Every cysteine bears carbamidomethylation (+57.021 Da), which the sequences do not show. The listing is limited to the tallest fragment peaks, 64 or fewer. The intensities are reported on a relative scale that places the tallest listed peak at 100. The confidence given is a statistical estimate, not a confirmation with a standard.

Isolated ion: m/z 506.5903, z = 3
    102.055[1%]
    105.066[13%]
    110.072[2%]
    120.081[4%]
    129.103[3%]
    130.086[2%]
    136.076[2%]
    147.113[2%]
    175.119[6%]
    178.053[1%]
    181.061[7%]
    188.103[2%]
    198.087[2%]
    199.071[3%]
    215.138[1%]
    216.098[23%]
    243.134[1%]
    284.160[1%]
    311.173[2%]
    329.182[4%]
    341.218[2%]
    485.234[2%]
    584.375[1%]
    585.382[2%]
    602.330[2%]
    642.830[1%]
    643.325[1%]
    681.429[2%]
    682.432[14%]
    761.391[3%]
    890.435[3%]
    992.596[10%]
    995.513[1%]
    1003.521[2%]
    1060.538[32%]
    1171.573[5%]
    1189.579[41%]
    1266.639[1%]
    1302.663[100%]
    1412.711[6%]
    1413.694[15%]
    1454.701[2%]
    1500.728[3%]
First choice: SQLEGLEESVRDR (confidence 99%)
Formula: C61H104N20O25; Theoretical neutral mass: 1516.7481 Da; Share of listed intensity explained: 77%; Bonds covered: 7 of 12; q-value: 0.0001; Observed mass: 1516.749 Da; Residues the ladder does not order: S1-Q2, E8-D12
Identified fragments: {"y1": 175.12, "y6": 761.39, "y7": 890.44, "y8": 1003.52, "y9": 1060.54, "y10": 1189.58, "y11": 1302.66, "b2": 216.10, "b3": 329.18, "y10-18": 1171.57, "y11-18^2": 642.83, "y11-17^2": 643.33, "y12-18": 1412.71, "y12-17": 1413.69, "b2-18": 198.09, "b2-17": 199.07, "b3-18": 311.17, "a2": 188.10, "internal LE-28": 215.14, "internal LE": 243.13, "imm(E)": 102.06}

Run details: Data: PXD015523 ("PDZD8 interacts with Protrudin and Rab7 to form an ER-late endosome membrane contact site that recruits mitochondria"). The biological source of the sample is Homo sapiens. The study identifies interaction partners of the ER protein PDZD8 and of Protrudin (ZFYVE27) to characterise an ER–late endosome membrane contact site. Endogenous proteins were immunoprecipitated from crosslinked HCT116 cells with anti-PDZD8 or anti-Protrudin antibodies, or without antibody as control, in three biological replicates each, and analysed by label-free mass spectrometry. Conditions of this sample: strain: HCT116; material: cells; treatment: DSP crosslinking; extract: immunoprecipitation, on-bead tryptic digest. Proteins were proteolysed with trypsin. Data were collected on Q Exactive Plus. Peaks come from MaxQuant's processed lists, in which most multiply charged fragments are given as 1+.